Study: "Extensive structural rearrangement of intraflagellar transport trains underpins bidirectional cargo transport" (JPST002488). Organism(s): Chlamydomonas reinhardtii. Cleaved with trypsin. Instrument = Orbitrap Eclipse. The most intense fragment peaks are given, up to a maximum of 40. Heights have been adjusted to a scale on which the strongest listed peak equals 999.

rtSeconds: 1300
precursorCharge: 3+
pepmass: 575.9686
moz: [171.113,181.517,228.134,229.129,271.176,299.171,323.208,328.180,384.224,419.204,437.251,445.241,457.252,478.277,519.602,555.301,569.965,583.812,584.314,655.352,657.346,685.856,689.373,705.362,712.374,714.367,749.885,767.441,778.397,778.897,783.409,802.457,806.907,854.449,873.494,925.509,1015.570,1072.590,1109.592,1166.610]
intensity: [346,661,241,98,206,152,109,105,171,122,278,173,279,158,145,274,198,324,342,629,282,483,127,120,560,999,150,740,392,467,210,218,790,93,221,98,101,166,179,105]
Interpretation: LGGAGGFGPSGTPPKGPSGK (prob. 99%)
Mods: none
Elemental formula: C76H120N22O24
Error: -0.4 ppm
Share of listed intensity explained: 55%
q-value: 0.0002
Taxon: Chlamydomonas reinhardtii
Measured neutral mass: 1724.884 Da
What each peak is: 171.113 is b2; 228.134 is b3; 271.176 is a4; 299.171 is b4; 323.208 is int PPK; 384.224 is y8++; 445.241 is y5; 555.301 is y12++; 569.965 is precursor-H2O+++; 583.812 is y13++; 584.314 is y13++ isotope; 657.346 is y14++; 685.856 is y15++; 705.362 is y16-H2O++; 749.885 is y17++; 767.441 is y8; 778.397 is y18++; 778.897 is y18++ isotope; 806.907 is y19++; 925.509 is y10; 1109.592 is y12; 1166.610 is y13
Further peaks fit a co-eluting peptide: VVAHAPGGIAAAGPTPGGAR [z=3] - 457.252 is y5; 478.277 is b5; 655.352 is y7; 689.373 is b8; 712.374 is y8; 783.409 is y9; 802.457 is b9; 854.449 is y10; 873.494 is b10; 1015.570 is b12; 1072.590 is b13